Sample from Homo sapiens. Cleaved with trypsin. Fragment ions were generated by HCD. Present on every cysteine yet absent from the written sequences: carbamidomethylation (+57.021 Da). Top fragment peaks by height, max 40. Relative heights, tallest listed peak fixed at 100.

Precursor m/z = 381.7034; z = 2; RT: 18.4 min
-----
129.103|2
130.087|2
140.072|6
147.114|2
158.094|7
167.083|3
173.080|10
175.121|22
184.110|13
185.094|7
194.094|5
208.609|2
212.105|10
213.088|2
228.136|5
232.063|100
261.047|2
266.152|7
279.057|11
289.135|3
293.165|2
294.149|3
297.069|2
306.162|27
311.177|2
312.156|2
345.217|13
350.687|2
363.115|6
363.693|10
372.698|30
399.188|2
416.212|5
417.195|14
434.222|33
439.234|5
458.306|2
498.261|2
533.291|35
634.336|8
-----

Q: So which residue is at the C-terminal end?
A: Arginine, symbol R.

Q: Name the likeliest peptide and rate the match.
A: QTVQMR, probability 0.99

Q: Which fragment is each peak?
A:
- 158.09: y1-NH3
- 175.12: y1
- 212.11: b2-H2O
- 213.09: b2-NH3
- 228.14: internal VQ
- 289.14: y2-NH3
- 306.16: y2
- 311.18: b3-H2O
- 312.16: b3-NH3
- 372.70: p-H2O^2+
- 416.21: y3-H2O
- 417.20: y3-NH3
- 434.22: y3
- 439.23: b4-H2O
- 533.29: y4
- 634.34: y5

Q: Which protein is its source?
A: Hepatocyte growth factor-regulated tyrosine kinase substrate (HGS, O14964), residues 552 to 557.

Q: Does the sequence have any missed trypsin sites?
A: No site was missed.